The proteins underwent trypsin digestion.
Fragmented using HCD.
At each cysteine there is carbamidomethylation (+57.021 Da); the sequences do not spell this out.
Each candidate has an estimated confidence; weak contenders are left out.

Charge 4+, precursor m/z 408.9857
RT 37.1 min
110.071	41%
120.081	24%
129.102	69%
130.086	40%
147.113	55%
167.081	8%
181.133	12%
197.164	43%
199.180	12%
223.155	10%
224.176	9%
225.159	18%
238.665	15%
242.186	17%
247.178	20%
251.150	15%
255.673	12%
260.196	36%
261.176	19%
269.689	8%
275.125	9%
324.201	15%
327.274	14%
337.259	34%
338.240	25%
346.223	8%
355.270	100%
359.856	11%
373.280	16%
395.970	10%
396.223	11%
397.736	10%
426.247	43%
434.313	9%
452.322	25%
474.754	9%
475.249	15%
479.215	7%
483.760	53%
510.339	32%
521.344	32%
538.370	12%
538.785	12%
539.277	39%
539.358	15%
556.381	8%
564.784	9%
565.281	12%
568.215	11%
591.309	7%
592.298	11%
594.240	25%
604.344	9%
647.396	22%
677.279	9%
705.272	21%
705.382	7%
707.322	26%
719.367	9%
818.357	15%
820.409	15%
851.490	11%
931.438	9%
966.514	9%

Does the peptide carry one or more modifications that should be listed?
Yes, list deamidation on N7.

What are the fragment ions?
147.113: y1 | 260.196: y2 | 373.280: y3 | 510.339: y4 | 255.673: y4++ | 647.396: y5 | 324.201: y5++ | 397.736: y6++ | 851.490: y7 | 426.247: y7++ | 966.514: y8 | 483.760: y8++ | 591.309: y10++ | 242.186: b2 | 355.270: b3 | 452.322: b4 | 539.358: b5 | 129.102: y1-H2O | 130.086: y1-NH3 | 475.249: y8-NH3++ | 539.277: y9-NH3++ | 224.176: b2-H2O | 225.159: b2-NH3 | 337.259: b3-H2O | 338.240: b3-NH3 | 434.313: b4-H2O | 521.344: b5-H2O | 261.176: b5-H2O++ | 327.274: a3 | 223.155: internal-HI-CO | 251.150: internal-HI | 275.125: internal-HH | 479.215: internal-GFHH | 110.071: immonium H | 120.081: immonium F

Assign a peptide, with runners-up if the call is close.
KLLPSQN(deam)GFHHILK, very strong

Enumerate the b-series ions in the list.
b2, b3, b4 and b5.

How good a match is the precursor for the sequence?
Calculated m/z: 408.9860; error: -0.7 ppm.